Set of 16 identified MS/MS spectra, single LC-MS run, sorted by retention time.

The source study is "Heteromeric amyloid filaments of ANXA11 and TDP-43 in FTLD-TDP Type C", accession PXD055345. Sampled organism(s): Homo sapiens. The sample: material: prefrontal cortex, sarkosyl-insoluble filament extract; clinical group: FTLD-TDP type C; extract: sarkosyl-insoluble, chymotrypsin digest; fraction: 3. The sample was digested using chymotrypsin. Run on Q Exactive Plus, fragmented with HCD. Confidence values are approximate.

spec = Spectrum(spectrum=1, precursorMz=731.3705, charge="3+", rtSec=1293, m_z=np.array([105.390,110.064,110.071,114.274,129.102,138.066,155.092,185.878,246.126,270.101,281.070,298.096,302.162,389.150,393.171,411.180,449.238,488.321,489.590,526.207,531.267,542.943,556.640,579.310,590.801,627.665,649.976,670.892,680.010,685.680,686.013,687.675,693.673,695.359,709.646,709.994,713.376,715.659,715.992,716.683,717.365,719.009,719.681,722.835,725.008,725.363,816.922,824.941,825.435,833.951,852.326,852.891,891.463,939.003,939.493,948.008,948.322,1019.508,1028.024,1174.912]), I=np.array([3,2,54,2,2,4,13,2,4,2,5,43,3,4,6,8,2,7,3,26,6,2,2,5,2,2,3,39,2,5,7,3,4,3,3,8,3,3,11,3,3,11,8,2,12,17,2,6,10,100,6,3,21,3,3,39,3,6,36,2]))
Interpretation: HC(+57.02)IDPNDSKHKRTDRSIL
Confidence in the match: fairly confident
Stretches of unproven order: P5-D7, S8-D14, R15-L18
Fragment annotation:
488.321  y4
670.892  y11++
833.951  y14++
891.463  y15++
948.008  y16++
1028.024  y17++
685.680  y17+++
298.096  b2
411.180  b3
526.207  b4
852.326  b7
852.891  b14++
824.941  y14-H2O++
825.435  y14-NH3++
939.003  y16-H2O++
939.493  y16-NH3++
1019.508  y17-NH3++
393.171  b3-H2O
270.101  a2
725.363  precursor-H2O+++
389.150  C(+57.02)ID internal
110.071  H immonium
686.013  y17+++ 13C

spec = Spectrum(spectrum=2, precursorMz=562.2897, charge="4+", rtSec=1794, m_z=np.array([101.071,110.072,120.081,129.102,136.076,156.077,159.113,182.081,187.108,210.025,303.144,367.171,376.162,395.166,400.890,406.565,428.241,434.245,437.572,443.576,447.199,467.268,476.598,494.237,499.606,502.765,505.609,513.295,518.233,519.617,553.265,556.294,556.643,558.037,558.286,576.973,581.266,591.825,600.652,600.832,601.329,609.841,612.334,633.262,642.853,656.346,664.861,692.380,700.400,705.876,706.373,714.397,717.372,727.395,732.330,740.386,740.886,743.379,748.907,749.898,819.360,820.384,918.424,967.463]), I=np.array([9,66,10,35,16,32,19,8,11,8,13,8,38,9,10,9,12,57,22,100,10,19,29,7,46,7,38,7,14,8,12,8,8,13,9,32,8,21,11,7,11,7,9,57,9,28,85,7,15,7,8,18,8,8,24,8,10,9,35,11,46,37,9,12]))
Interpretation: NRTRRISQTSQVSVDAAHGY
Confidence in the match: fairly confident
Stretches of unproven order: N1-S10, H18-G19
Fragment annotation:
182.081  y1
376.162  y3
447.199  y4
518.233  y5
633.262  y6
732.330  y7
819.360  y8
918.424  y9
600.832  b10++
400.890  b10+++
664.861  b11++
443.576  b11+++
714.397  b12++
476.598  b12+++
505.609  b13+++
576.973  b15+++
600.652  b16+++
434.245  b7-NH3++
591.825  b10-H2O++
656.346  b11-NH3++
705.876  b12-NH3++
748.907  b13-H2O++
558.037  precursor-NH3++++
159.113  VS-CO internal
187.108  VS internal
395.166  DAAH internal
101.071  Q immonium
110.072  H immonium
136.076  Y immonium
558.286  precursor-NH3++++ 13C
706.373  b12-NH3++ 13C

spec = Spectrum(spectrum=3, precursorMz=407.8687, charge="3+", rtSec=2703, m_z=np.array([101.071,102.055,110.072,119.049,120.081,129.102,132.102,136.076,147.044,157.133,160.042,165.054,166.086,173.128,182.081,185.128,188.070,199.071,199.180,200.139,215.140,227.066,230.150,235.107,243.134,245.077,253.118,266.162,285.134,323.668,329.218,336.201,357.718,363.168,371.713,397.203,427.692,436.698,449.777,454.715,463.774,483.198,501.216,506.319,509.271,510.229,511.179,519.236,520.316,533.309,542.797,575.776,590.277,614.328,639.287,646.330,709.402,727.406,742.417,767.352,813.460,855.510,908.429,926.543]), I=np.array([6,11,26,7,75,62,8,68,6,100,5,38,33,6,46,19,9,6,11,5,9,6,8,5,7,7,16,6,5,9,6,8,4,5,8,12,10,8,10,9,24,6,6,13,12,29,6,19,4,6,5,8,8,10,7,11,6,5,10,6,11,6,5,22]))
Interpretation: AIEDFHKQSF
Confidence in the match: confident
Stretches of unproven order: K7-Q8
Fragment annotation:
166.086  y1
253.118  y2
509.271  y4
646.330  y5
323.668  y5++
397.203  y6++
908.429  y7
454.715  y7++
519.236  y8++
575.776  y9++
185.128  b2
235.107  y2-H2O
363.168  y3-H2O
510.229  y8-H2O++
157.133  a2
215.140  IE-CO internal
227.066  ED-H2O internal
243.134  IE internal
245.077  ED internal
266.162  HK internal
285.134  FH internal
101.071  Q immonium
102.055  E immonium
110.072  H immonium
120.081  F immonium

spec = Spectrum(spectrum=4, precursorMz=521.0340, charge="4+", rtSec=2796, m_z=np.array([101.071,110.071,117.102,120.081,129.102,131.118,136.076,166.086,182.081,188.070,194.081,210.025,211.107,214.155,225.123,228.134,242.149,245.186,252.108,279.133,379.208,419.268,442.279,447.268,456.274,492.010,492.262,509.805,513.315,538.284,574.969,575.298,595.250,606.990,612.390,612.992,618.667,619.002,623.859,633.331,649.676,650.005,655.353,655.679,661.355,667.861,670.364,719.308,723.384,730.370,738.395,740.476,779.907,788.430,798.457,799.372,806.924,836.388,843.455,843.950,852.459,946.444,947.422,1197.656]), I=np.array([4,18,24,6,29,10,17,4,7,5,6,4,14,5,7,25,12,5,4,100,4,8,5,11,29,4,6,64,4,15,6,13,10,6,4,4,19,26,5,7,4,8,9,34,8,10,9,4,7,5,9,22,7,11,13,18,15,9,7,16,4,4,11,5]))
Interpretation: VQLQHNDIDKRVEVKPY
Confidence in the match: confident
Stretches of unproven order: L3-Q4, N6-D7, I8-D9, K10-K15
Fragment annotation:
182.081  y1
279.133  y2
509.805  y8++
623.859  y10++
738.395  y12++
806.924  y13++
538.284  y13+++
618.667  y15+++
661.355  y16+++
228.134  b2
211.107  b2-NH3
779.907  b13-NH3++
214.155  QL-CO internal
242.149  QL internal
252.108  HN internal
379.208  LQH internal
513.315  IDKR internal
101.071  Q immonium
110.071  H immonium
136.076  Y immonium
619.002  y15+++ 13C

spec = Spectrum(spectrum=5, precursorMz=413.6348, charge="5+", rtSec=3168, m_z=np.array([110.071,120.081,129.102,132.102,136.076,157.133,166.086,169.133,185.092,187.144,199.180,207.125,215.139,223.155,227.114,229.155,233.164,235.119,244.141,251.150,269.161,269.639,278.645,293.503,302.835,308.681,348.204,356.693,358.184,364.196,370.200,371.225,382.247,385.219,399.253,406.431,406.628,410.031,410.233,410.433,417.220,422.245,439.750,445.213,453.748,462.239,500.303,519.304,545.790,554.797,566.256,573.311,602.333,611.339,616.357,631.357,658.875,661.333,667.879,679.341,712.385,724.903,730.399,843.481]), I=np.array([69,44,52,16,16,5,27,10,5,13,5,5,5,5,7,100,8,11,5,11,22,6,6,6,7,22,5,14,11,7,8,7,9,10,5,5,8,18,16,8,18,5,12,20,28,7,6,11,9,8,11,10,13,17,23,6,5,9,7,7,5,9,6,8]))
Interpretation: SRNSKPVHTTILNPHIHL
Confidence in the match: confident
Stretches of unproven order: S1-R2, P6-V7
Fragment annotation:
132.102  y1
269.161  y2
382.247  y3
519.304  y4
616.357  y5
308.681  y5++
730.399  y6
843.481  y7
422.245  y7++
244.141  b2
358.184  b3
445.213  b4
573.311  b5
385.219  b7++
453.748  b8++
302.835  b8+++
554.797  b10++
370.200  b10+++
611.339  b11++
667.879  b12++
724.903  b13++
251.150  y2-H2O
227.114  b2-NH3
278.645  b5-NH3++
545.790  b10-H2O++
602.333  b11-H2O++
658.875  b12-H2O++
417.220  a4
410.031  precursor-H2O^5
410.233  precursor-NH3^5
187.144  TI-CO internal
207.125  PH-CO internal
215.139  TI internal
235.119  PH internal
348.204  PHI internal
110.071  H immonium
410.433  precursor-NH3^5 13C

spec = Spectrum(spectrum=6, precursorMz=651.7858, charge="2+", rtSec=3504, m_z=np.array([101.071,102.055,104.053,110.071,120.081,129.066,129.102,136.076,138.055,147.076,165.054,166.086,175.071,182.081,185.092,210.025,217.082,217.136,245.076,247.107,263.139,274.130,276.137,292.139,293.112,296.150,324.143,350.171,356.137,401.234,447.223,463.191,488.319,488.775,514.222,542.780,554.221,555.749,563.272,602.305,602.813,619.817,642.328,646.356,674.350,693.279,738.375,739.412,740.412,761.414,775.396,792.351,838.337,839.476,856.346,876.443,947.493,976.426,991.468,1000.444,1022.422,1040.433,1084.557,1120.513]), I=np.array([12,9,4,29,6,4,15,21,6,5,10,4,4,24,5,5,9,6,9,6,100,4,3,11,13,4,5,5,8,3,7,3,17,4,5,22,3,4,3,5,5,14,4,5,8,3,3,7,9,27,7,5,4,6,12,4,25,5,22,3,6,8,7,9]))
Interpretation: SSQDM(+15.99)KYPSPF
Confidence in the match: confident
Stretches of unproven order: D4-M5
Fragment annotation:
166.086  y1
263.139  y2
350.171  y3
447.223  y4
738.375  y6
1000.444  y8
175.071  b2
693.279  b6
856.346  b7
1040.433  b9
555.749  y9-H2O++
792.351  b7-CH4SO
838.337  b7-H2O
1022.422  b9-H2O
147.076  a2
101.071  Q immonium
104.053  M immonium
120.081  F immonium
136.076  Y immonium

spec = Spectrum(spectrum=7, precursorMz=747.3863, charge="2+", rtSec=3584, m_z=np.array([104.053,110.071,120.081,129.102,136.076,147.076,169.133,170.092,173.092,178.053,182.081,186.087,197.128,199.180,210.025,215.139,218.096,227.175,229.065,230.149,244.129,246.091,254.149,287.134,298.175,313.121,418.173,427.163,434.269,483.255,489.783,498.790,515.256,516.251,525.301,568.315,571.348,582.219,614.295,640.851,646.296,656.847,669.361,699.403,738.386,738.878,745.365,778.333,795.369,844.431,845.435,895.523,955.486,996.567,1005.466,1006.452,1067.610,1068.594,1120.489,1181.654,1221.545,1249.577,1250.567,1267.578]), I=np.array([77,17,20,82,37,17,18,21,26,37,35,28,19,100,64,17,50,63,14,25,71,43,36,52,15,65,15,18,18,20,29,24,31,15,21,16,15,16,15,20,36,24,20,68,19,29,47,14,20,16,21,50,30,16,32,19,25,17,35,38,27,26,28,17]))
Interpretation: ILTKDQPVTANMY
Confidence in the match: confident
Stretches of unproven order: T3-D5, P7-V8
Fragment annotation:
182.081  y1
313.121  y2
427.163  y3
795.369  y7
227.175  b2
571.348  b5
699.403  b6
895.523  b8
996.567  b9
498.790  b9++
1067.610  b10
1181.654  b11
656.847  b12++
582.219  y5-NH3
1249.577  y11-H2O
1250.567  y11-NH3
489.783  b9-H2O++
525.301  b10-H2O++
199.180  a2
738.386  precursor-H2O++
738.878  precursor-NH3++
169.133  PV-CO internal
173.092  TA internal
186.087  AN internal
197.128  PV internal
215.139  LT internal
218.096  NM-CO internal
230.149  TK internal
244.129  KD internal
246.091  NM internal
287.134  TAN internal
298.175  PVT internal
418.173  TANM internal
483.255  PVTAN internal
614.295  PVTANM internal
104.053  M immonium
136.076  Y immonium

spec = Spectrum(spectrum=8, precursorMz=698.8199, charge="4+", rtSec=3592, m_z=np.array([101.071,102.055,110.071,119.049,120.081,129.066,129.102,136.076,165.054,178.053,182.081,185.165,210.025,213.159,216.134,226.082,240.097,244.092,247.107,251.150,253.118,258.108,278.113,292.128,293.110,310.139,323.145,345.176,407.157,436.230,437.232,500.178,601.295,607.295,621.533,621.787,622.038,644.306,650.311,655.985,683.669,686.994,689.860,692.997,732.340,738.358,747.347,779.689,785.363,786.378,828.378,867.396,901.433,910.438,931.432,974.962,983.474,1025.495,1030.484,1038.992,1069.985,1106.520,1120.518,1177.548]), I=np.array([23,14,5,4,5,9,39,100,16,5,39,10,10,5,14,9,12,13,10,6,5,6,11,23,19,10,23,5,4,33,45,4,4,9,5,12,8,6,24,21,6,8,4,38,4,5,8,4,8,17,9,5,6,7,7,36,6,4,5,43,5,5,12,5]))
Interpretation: SKEC(+57.02)PVDRTGRVADFTEQYNEQY
Confidence in the match: fairly confident
Stretches of unproven order: S1-K2, C4-D14, F15-T16
Fragment annotation:
182.081  y1
310.139  y2
216.134  b2
345.176  b3
786.378  b14++
910.438  b16++
607.295  b16+++
974.962  b17++
650.311  b17+++
1038.992  b18++
692.997  b18+++
1120.518  b19++
747.347  b19+++
1177.548  b20++
785.363  b20+++
828.378  b21+++
292.128  y2-H2O
293.110  y2-NH3
901.433  b16-H2O++
1030.484  b18-NH3++
226.082  NE-H2O internal
240.097  EQ-H2O internal
244.092  NE internal
258.108  EQ internal
278.113  YN internal
407.157  YNE internal
101.071  Q immonium
102.055  E immonium
120.081  F immonium
136.076  Y immonium

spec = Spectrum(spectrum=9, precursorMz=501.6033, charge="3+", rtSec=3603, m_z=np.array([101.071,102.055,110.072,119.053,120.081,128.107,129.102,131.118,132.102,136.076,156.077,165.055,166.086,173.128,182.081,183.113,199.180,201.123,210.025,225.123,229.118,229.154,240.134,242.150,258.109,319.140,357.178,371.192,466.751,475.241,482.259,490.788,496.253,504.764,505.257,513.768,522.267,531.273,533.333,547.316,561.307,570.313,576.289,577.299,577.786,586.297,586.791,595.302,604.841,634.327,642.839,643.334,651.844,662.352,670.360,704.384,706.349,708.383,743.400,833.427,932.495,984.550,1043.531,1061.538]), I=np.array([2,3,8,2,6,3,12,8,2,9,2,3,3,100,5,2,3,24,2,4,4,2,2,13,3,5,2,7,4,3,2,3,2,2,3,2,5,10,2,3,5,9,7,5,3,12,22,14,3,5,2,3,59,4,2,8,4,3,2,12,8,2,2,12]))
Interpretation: SLLQEVEKTRHY
Confidence in the match: confident
Stretches of unproven order: none
Fragment annotation:
182.081  y1
319.140  y2
475.241  y3
576.289  y4
704.384  y5
833.427  y6
932.495  y7
466.751  y7++
1061.538  y8
531.273  y8++
595.302  y9++
651.844  y10++
708.383  y11++
201.123  b2
1043.531  y8-H2O
522.267  y8-H2O++
586.297  y9-H2O++
586.791  y9-NH3++
642.839  y10-H2O++
643.334  y10-NH3++
183.113  b2-H2O
173.128  a2
229.118  EV internal
242.150  LQ internal
258.109  QE internal
357.178  QEV internal
371.192  LQE internal
101.071  Q immonium
102.055  E immonium
110.072  H immonium
136.076  Y immonium

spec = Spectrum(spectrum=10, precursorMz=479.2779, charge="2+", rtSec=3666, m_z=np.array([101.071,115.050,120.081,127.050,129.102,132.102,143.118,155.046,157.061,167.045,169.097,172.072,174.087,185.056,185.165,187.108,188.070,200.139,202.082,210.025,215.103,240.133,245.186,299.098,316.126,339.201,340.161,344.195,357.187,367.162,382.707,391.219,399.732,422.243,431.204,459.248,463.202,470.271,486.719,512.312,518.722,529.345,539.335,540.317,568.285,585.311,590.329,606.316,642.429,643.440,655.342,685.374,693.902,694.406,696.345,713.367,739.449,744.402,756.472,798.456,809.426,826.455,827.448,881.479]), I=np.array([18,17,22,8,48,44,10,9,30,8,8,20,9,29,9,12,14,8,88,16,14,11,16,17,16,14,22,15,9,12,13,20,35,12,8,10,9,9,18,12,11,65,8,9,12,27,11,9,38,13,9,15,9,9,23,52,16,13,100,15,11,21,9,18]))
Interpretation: SNNIRQLL
Confidence in the match: confident
Stretches of unproven order: S1-N2
Fragment annotation:
132.102  y1
245.186  y2
529.345  y4
642.429  y5
756.472  y6
202.082  b2
316.126  b3
585.311  b5
713.367  b6
357.187  b6++
826.455  b7
739.449  y6-NH3
185.056  b2-NH3
299.098  b3-NH3
568.285  b5-NH3
696.345  b6-NH3
809.426  b7-NH3
174.087  a2
685.374  a6
798.456  a7
470.271  precursor-H2O++
101.071  Q immonium

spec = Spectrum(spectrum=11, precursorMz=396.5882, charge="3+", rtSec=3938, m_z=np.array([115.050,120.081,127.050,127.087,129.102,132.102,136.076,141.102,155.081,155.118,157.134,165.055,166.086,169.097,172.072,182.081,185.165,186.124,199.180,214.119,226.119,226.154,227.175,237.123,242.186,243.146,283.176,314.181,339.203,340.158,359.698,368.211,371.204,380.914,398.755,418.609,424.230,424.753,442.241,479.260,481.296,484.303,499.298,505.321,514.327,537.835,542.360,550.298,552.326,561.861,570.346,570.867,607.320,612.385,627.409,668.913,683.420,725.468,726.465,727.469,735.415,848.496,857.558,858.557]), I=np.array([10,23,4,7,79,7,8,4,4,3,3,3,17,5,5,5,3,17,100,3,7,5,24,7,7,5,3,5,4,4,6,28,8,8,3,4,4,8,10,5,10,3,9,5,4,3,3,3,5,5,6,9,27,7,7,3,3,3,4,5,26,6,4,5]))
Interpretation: LIIIKGAGGKAF
Confidence in the match: confident
Stretches of unproven order: G8-K10
Fragment annotation:
166.086  y1
237.123  y2
479.260  y5
550.298  y6
607.320  y7
735.415  y8
368.211  y8++
848.496  y9
424.753  y9++
481.296  y10++
537.835  y11++
227.175  b2
359.698  y8-NH3++
199.180  a2
115.050  GG internal
186.124  KG internal
242.186  IK internal
243.146  GGK internal
314.181  KGAG internal
120.081  F immonium

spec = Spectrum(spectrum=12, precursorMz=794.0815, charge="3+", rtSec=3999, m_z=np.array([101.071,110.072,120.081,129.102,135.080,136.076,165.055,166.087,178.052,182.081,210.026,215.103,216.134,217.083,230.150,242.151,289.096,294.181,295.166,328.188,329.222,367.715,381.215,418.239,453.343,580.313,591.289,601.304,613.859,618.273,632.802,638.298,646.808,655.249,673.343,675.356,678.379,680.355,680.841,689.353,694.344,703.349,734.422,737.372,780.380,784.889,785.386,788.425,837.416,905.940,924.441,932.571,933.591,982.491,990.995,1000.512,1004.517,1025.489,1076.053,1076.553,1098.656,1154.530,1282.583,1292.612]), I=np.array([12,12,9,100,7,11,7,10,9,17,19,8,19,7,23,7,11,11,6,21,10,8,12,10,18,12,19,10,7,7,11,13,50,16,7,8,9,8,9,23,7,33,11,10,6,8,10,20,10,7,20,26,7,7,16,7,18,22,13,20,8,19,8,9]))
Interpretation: TKVQAKLSELQETSEQAQSKF
Confidence in the match: confident
Stretches of unproven order: T1-K2, Q4-L10, E15-Q16, A17-Q18
Fragment annotation:
166.087  y1
294.181  y2
381.215  y3
580.313  y5
837.416  y7
924.441  y8
1025.489  y9
1154.530  y10
1282.583  y11
1076.053  y19++
230.150  b2
329.222  b3
1098.656  b10
613.859  b11++
678.379  b12++
1000.512  b18++
632.802  y11-H2O++
101.071  Q immonium
120.081  F immonium
1076.553  y19++ 13C

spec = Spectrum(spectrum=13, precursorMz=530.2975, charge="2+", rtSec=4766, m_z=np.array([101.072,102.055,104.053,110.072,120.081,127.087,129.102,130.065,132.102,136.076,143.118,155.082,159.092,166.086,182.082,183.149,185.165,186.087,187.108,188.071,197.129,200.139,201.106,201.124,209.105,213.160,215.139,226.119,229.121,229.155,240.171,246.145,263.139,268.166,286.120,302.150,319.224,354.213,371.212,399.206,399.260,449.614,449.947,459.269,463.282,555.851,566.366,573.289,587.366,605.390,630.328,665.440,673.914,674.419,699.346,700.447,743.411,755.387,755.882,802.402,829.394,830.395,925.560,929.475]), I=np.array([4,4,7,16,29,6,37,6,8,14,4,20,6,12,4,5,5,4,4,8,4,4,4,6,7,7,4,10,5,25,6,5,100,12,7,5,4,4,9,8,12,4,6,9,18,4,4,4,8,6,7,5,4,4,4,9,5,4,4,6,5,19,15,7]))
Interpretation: KLMEQLANL
Confidence in the match: fairly confident
Stretches of unproven order: K1-Q5
Fragment annotation:
132.102  y1
246.145  y2
630.328  b5
743.411  b6
229.121  y2-NH3
101.072  Q immonium
102.055  E immonium
104.053  M immonium

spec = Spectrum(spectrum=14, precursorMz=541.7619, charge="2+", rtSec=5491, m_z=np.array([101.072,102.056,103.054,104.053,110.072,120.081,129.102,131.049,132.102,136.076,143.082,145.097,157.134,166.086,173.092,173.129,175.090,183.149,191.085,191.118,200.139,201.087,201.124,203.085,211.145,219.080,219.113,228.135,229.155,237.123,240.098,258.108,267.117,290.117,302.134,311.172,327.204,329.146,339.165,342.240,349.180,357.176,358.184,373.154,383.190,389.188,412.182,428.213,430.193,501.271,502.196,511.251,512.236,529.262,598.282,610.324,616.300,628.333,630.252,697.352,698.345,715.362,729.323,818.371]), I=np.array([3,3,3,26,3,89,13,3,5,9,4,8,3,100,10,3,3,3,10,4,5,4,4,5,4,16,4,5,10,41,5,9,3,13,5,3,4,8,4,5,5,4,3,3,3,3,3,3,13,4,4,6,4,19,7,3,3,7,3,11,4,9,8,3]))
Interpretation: TAEQVVSMAF
Confidence in the match: confident
Stretches of unproven order: T1-A2
Fragment annotation:
166.086  y1
237.123  y2
173.092  b2
302.134  b3
430.193  b4
529.262  b5
628.333  b6
715.362  b7
219.113  y2-H2O
412.182  b4-H2O
511.251  b5-H2O
512.236  b5-NH3
610.324  b6-H2O
697.352  b7-H2O
145.097  a2
501.271  a5
175.090  MA-CO internal
191.085  SM-CO internal
200.139  QV-CO internal
201.087  AE internal
203.085  MA internal
219.080  SM internal
228.135  QV internal
240.098  EQ-H2O internal
258.108  EQ internal
290.117  SMA internal
327.204  QVV internal
329.146  AEQ internal
339.165  EQV-H2O internal
357.176  EQV internal
389.188  VSMA internal
428.213  AEQV internal
101.072  Q immonium
102.056  E immonium
104.053  M immonium
120.081  F immonium

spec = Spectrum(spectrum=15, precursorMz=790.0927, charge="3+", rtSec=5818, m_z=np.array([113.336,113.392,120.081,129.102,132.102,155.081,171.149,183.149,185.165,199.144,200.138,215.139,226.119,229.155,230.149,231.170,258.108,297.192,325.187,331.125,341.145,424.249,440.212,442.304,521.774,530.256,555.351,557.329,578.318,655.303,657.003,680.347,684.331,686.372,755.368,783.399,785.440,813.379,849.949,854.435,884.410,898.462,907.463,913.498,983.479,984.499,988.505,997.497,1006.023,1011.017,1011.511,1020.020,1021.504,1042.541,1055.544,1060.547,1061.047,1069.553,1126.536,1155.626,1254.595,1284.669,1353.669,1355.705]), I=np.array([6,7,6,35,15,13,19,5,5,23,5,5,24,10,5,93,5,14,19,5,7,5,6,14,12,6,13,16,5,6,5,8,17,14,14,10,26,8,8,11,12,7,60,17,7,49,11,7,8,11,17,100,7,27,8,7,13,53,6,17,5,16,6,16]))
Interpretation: KTLVDEVQELEAKSQDPGAVVL
Confidence in the match: confident
Stretches of unproven order: K1-T2, L3-V4, K13-Q15, P17-G18
Fragment annotation:
132.102  y1
231.170  y2
555.351  y6
230.149  b2
442.304  b4
557.329  b5
686.372  b6
785.440  b7
913.498  b8
1042.541  b9
521.774  b9++
1155.626  b10
578.318  b10++
1284.669  b11
1355.705  b12
849.949  b15++
907.463  b16++
984.499  b18++
1020.020  b19++
1069.553  b20++
898.462  b16-H2O++
1011.017  b19-H2O++
1011.511  b19-NH3++
1060.547  b20-H2O++
1061.047  b20-NH3++
155.081  PG internal
171.149  VV-CO internal
199.144  VV internal
200.138  AK internal
215.139  TL internal
226.119  PGA internal
258.108  QE internal
325.187  PGAV internal
331.125  SQD internal
341.145  QDP internal

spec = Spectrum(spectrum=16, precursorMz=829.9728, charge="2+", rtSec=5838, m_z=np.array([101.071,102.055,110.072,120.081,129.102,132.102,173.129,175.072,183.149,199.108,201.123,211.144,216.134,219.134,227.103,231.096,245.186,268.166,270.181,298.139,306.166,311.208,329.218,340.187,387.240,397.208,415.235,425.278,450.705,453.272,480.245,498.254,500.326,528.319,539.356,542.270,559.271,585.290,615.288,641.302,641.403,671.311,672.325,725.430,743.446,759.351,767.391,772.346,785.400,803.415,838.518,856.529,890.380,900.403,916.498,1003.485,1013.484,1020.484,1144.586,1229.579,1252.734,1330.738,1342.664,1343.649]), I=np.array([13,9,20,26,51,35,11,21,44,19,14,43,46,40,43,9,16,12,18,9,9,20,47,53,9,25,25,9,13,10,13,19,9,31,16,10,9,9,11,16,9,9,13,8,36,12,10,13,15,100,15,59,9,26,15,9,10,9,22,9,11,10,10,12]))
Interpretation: SKIPIGFIPLGETSSL
Confidence in the match: confident
Stretches of unproven order: S1-K2, P4-I5, G6-F7, P9-E12
Fragment annotation:
132.102  y1
219.134  y2
306.166  y3
803.415  y8
916.498  y9
1330.738  y13
216.134  b2
329.218  b3
539.356  b5
743.446  b7
856.529  b8
1252.734  b12
201.123  y2-H2O
785.400  y8-H2O
199.108  b2-NH3
311.208  b3-H2O
725.430  b7-H2O
838.518  b8-H2O
175.072  SS internal
183.149  IP-CO internal
211.144  IP internal
231.096  ET internal
268.166  PIG internal
397.208  PLGE internal
415.235  PIGF internal
498.254  PLGET internal
528.319  PIGFI internal
585.290  PLGETS internal
102.055  E immonium
120.081  F immonium